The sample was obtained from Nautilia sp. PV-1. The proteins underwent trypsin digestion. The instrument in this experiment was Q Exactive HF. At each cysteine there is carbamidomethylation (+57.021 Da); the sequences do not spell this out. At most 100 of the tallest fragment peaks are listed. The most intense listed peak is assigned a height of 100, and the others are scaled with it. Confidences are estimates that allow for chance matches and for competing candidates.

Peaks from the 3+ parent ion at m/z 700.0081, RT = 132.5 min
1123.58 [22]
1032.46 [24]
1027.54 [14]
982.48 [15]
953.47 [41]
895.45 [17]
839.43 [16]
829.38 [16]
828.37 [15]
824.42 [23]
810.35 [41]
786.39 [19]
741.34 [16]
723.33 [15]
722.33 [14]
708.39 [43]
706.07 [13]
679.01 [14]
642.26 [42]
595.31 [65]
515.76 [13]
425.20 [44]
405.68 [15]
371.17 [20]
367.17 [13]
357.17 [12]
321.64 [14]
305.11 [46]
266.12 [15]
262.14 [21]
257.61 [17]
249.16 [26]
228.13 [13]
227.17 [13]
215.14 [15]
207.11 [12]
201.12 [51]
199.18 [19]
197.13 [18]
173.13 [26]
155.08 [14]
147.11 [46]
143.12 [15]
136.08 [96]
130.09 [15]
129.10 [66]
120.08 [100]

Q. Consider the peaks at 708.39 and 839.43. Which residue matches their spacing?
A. It works out to 131.04, which fits methionine (M) (residue mass 131.04).

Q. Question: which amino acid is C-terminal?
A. Lysine (K).

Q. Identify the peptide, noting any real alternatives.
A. HTQM[Oxidation]QVSFGINMLGIYDK - 99%

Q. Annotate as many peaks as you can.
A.
120.08	Imm-F
129.10	y1-H2O
130.09	y1-NH3
136.08	Imm-Y
147.11	y1
228.13	QV internal
257.61	b4²⁺
262.14	y2
321.64	b5²⁺
367.17	b3
371.17	b6²⁺
405.68	b7-H2O²⁺
425.20	y3
595.31	y5
642.26	b5
708.39	y6
723.33	b6-H2O
741.34	b6
810.35	b7-H2O
828.37	b7
829.38	b7 13C
839.43	y7
953.47	y8
1032.46	b9
1123.58	y10

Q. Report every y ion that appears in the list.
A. y1, y2, y3, y5, y6, y7, y8 and y10.

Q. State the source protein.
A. DNA gyrase subunit A (gyrA, B9L8W8, Nautilia profundicola), residues 316 to 333.

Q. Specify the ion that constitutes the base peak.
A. The ion Imm-F accounts for m/z 120.08: the immonium ion of phenylalanine.

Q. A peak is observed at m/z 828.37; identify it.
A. The identity of the m/z 828.37 peak is b7: the first 7 residues (HTQMQVS), charge 1+.